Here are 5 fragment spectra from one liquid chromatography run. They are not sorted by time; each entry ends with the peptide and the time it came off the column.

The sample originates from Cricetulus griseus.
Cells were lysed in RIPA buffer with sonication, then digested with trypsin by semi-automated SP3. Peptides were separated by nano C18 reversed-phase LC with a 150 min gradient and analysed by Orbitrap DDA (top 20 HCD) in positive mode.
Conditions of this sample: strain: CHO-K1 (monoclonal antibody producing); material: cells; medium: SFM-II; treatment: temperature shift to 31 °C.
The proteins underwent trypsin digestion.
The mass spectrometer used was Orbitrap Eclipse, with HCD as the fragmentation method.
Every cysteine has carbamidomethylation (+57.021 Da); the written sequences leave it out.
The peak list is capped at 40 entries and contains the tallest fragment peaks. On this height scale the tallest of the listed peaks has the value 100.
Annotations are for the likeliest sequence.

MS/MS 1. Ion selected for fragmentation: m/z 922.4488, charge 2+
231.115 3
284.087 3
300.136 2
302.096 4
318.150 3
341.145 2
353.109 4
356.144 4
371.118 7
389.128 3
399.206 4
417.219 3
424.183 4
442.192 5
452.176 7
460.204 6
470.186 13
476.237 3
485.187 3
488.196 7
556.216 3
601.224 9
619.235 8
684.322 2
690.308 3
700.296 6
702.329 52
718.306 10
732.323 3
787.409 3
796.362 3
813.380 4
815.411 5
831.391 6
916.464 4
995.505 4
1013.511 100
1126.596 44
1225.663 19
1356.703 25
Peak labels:
internal VM 231.12
b3-H2O 284.09
internal SVM-H2O 300.14
b3 302.10
internal SVM 318.15
internal PEE 356.14
b4-H2O 371.12
b4 389.13
a5 460.20
b5-H2O 470.19
y4 476.24
internal PEEE 485.19
b5 488.20
b6-H2O 601.22
b6 619.24
y6-H2O 684.32
a7 690.31
b7-H2O 700.30
y6 702.33
b7 718.31
b8-H2O 813.38
y7 815.41
b8 831.39
y8 916.46
y9-H2O 995.51
y9 1013.51
y10 1126.60
y11 1225.66
y12 1356.70
Plausible peptides:
1) EGDSVMVLPTIPEEEAK (confidence 99%)
RT (min): 96.6

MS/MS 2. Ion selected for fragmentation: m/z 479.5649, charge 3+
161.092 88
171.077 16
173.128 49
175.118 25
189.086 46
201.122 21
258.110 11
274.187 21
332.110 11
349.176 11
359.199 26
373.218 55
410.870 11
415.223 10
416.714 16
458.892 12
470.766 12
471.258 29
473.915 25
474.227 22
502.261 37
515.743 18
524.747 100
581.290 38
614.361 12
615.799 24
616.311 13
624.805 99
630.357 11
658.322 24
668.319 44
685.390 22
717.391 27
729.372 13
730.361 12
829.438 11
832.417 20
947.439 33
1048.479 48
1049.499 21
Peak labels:
a2 161.09
b2-H2O 171.08
internal SL-CO 173.13
y1 175.12
b2 189.09
internal SL 201.12
b3-H2O 258.11
internal TDD 332.11
y6^2+ 359.20
y3 373.22
y7^2+ 416.71
y8^2+ 474.23
y4 502.26
y9-H2O^2+ 515.74
y9^2+ 524.75
y10^2+ 581.29
y11-H2O^2+ 615.80
y11^2+ 624.81
y5 630.36
y12^2+ 668.32
y6 717.39
y7 832.42
y8 947.44
y9 1048.48
Plausible peptides:
1) TSSLTDDSKEPTR (confidence 99%)
RT (min): 24.7

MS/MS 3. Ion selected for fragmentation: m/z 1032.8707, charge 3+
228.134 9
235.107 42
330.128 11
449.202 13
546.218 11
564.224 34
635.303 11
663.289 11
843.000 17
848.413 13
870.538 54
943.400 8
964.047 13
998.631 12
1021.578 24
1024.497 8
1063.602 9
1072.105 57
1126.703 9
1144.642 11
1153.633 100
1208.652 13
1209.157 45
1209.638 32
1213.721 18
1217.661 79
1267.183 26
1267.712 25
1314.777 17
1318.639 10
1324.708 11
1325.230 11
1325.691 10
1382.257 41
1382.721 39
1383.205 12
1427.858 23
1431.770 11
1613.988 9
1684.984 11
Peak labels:
internal VQ 228.13
b2 235.11
internal VDD 330.13
b4 449.20
b5-H2O 546.22
b5 564.22
a6 635.30
b6 663.29
y16^2+ 843.00
y8 870.54
y18^2+ 964.05
y9 998.63
y19^2+ 1021.58
y20-NH3^2+ 1063.60
y20^2+ 1072.11
y10 1126.70
y21-H2O^2+ 1144.64
y21^2+ 1153.63
y22-H2O^2+ 1208.65
y22-NH3^2+ 1209.16
y11 1213.72
y22^2+ 1217.66
y23^2+ 1267.18
y12 1314.78
y24^2+ 1324.71
y13 1427.86
y26^2+ 1431.77
y16 1684.98
Plausible peptides:
1) YAVDDVQYTDEIASVLTSQKPSALLTLR (confidence 99%)
RT (min): 128.3

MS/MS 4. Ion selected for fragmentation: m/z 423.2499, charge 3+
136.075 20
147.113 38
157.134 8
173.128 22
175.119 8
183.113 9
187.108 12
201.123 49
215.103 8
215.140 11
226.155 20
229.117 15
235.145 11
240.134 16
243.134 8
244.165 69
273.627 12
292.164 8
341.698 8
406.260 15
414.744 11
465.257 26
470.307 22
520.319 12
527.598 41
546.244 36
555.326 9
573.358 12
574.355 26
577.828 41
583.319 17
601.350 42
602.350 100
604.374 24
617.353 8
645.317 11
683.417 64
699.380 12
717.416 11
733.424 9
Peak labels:
y1 147.11
a2 201.12
b2 229.12
y7^2+ 406.26
y9^2+ 520.32
y10^2+ 577.83
y6 683.42
Plausible peptides:
1) LDVEKPSPVRK (confidence 99%)
RT (min): 28.2

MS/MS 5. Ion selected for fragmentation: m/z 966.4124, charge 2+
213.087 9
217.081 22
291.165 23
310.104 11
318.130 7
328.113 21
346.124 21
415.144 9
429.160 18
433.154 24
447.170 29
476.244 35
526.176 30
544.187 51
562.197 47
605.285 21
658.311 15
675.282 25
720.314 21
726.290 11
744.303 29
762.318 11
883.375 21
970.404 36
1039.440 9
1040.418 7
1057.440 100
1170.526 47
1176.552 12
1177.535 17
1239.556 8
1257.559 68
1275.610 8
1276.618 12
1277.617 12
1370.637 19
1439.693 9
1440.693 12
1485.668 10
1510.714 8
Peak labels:
b2-H2O 213.09
internal TD 217.08
y3 291.17
a3 318.13
b3-H2O 328.11
b3 346.12
b4-H2O 429.16
internal TDTD 433.15
b4 447.17
y5 476.24
b5-H2O 544.19
b5 562.20
y6 605.29
b6 675.28
y7 720.31
b7-H2O 744.30
b7 762.32
y8 883.38
y9 970.40
y10-H2O 1039.44
y10-NH3 1040.42
y10 1057.44
y11 1170.53
y12-H2O 1239.56
y12 1257.56
y13 1370.64
y14 1485.67
Plausible peptides:
1) (+42.01)-STDTDLSLSSYDEGQGSK (confidence 90%)
RT (min): 85.0